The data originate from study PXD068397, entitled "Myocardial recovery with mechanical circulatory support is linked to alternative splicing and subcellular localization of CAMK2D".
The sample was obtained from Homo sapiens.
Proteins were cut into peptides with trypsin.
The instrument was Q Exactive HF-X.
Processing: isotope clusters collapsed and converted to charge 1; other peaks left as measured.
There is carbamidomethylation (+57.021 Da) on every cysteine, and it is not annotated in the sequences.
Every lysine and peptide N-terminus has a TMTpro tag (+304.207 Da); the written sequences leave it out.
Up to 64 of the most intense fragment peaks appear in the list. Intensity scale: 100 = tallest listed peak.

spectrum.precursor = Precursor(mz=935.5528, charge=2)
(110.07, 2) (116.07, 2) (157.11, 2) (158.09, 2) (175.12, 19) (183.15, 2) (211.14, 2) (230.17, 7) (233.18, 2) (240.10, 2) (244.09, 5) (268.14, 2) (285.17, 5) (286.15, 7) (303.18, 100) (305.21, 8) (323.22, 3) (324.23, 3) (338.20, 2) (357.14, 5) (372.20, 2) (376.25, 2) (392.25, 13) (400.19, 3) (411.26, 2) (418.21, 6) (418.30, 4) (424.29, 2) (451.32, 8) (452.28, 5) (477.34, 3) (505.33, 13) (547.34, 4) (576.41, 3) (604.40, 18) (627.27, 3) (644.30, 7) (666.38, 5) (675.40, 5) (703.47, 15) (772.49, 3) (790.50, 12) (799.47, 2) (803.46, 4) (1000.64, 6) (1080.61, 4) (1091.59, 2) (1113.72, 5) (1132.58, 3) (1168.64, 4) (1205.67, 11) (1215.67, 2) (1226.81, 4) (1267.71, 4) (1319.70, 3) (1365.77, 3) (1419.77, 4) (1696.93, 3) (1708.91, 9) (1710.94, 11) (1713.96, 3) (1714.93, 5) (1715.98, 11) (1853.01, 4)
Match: SIVVSPILIPEN(deam)QR
Chance of being right: 99%
Modifications: deamidation on N12
Calculated monoisotopic mass: 1869.0896 Da
Precursor error: +0.8 ppm
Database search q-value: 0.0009
Source protein: Cadherin-13 (CDH13, P55290)
Residues: 139-152
Taxon: Homo sapiens
Stretches of unproven order: P6-I7, P10-E11
Ions assigned:
- 303.18: y2
- 175.12: y1
- 604.40: b3
- 703.47: b4
- 505.33: b2
- 392.25: b1
- 790.50: b5
- 305.21: tag ion
- 286.15: y2-NH3
- 644.30: y5
- 1000.64: b7
- 418.21: y3
- 1113.72: b8
- 285.17: y2-H2O
- 244.09: int. N(deam)Q
- 1080.61: y9
- 1226.81: b9
- 772.49: b5-H2O
- 477.34: a2
- 324.23: int. PIL
- 400.19: y3-H2O
- 627.27: y5-NH3
- 576.41: a3
- 1365.77: y12
- 211.14: int. PI
- 183.15: int. PI-CO
- 158.09: y1-NH3
- 157.11: y1-H2O
- 411.26: int. SPIL